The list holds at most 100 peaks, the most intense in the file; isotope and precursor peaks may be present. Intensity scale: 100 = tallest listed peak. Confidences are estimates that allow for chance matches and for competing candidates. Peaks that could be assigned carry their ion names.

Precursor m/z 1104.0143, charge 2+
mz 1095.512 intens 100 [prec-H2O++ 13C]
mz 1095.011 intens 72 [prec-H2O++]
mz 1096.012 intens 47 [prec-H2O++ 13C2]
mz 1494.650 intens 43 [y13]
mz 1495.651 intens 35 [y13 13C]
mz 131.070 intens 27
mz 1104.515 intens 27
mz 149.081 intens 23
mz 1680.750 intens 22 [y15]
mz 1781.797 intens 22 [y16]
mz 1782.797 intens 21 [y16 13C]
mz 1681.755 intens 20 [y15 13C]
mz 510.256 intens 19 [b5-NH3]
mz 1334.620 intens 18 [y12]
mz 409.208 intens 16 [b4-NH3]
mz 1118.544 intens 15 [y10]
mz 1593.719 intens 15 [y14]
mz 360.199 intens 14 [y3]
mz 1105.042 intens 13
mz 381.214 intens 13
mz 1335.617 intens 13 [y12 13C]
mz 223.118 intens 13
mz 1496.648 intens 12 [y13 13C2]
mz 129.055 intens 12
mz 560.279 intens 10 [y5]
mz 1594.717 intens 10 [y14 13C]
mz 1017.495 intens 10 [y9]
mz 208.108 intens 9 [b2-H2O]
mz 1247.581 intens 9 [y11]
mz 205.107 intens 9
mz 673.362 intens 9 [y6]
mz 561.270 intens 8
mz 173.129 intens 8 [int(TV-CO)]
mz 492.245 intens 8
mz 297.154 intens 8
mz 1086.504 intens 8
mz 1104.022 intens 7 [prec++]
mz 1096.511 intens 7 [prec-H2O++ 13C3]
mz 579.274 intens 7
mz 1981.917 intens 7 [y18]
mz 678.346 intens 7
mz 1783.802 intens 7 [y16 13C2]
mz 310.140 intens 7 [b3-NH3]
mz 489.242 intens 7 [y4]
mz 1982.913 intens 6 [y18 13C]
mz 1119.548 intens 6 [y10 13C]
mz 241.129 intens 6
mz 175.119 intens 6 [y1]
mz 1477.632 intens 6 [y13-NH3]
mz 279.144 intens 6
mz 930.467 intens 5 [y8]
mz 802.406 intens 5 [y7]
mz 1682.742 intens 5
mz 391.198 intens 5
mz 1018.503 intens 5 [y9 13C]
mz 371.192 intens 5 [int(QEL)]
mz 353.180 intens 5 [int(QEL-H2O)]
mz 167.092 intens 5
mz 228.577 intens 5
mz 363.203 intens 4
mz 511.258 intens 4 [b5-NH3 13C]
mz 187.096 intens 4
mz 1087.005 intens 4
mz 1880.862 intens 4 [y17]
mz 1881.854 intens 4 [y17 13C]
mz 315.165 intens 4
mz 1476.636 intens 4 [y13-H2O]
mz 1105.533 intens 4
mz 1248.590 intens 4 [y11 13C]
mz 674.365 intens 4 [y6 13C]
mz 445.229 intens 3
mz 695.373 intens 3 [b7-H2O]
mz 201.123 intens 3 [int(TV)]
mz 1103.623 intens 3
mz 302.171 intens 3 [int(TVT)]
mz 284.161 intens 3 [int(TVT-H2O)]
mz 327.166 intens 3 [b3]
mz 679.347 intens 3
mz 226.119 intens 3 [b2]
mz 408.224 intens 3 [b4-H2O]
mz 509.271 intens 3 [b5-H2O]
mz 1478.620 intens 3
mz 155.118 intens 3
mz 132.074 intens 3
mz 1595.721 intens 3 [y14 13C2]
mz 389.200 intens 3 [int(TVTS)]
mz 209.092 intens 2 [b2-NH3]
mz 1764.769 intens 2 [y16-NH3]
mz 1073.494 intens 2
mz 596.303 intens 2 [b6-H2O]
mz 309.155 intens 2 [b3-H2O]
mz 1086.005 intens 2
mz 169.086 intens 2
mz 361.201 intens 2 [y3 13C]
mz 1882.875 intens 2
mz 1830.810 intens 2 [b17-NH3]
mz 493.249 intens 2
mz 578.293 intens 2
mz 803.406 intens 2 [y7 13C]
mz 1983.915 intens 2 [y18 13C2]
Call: QPTVTSVC[+57.0215]SETSQELAEGQR
Estimated probability: 0.99
Next best: -
PTMs: carbamidomethylation on C8
Elemental formula: C88H147N27O37S
Intensity explained: 73%
Cleavages seen: 17 of 19
From protein: PDZ and LIM domain protein 5 (PDLIM5, Q96HC4)
Organism: Homo sapiens
Stretches of unproven order: Q1-P2, G18-Q19

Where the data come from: Sample source (organism): Homo sapiens. Digestion was done with trypsin. Peptides were fragmented with HCD and the spectra were recorded on Orbitrap Exploris 480.